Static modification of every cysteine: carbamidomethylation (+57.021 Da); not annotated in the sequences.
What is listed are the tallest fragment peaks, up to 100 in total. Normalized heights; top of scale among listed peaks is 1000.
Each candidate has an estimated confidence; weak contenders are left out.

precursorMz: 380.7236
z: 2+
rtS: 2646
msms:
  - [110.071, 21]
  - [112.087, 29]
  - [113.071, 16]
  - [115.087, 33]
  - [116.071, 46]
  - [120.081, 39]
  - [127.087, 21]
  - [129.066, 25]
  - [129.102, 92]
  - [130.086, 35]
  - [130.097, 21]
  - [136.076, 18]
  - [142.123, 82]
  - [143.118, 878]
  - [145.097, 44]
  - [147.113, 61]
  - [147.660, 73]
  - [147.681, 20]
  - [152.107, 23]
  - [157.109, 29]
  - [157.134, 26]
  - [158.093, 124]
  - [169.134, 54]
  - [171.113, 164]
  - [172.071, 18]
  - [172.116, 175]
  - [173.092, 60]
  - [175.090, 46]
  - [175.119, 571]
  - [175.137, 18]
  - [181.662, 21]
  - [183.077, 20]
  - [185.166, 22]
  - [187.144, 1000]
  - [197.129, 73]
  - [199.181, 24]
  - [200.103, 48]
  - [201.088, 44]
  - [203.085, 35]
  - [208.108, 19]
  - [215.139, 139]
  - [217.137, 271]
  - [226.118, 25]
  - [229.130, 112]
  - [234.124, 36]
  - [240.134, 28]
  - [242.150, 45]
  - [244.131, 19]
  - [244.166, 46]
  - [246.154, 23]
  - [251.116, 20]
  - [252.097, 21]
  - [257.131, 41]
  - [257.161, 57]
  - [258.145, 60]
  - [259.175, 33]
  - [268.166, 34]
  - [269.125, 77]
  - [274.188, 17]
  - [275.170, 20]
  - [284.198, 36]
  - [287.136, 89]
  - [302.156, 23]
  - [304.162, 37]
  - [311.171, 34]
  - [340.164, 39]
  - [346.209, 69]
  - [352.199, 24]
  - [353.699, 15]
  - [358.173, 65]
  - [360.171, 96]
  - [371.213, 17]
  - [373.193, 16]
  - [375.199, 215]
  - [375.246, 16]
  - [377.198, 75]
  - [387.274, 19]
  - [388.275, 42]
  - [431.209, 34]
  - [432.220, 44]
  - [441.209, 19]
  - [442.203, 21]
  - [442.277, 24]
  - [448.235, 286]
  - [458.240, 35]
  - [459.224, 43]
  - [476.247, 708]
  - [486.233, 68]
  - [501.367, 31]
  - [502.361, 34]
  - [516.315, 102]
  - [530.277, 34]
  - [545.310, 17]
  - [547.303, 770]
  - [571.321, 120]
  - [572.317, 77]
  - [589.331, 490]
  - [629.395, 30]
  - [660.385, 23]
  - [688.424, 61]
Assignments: a2 at 217.137; y5 at 516.315; y1-18 at 129.102; y3 at 346.209; y1 at 147.113; y2-17 at 258.145; y2-18 at 257.161; y1-17 at 130.086; y6 at 629.395; b3 at 302.156; y2 at 275.170
Possible identities:
1. MIGIAQK, 0.90
2. GLLTAER at M+1, 0.05
Elemental formula: C33H61N9O9S; Theoretical neutral mass: 759.4313 Da; Share of listed intensity explained: 9%; Cleavages seen: 6 of 6; Observed mass: 759.433 Da
Likely interfering peptide: TIVAMAR, charge 2, m/z 381.22; its peaks: y1 at 175.119; b2 at 215.139; y2 at 246.154; y3 at 377.198; y4 at 448.235; y5 at 547.303; y6 at 660.385

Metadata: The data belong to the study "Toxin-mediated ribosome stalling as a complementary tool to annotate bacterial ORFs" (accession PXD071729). Sample from Mycobacterium tuberculosis H37Rv. Enzyme used for proteolysis: trypsin. Which instrument? Orbitrap Eclipse.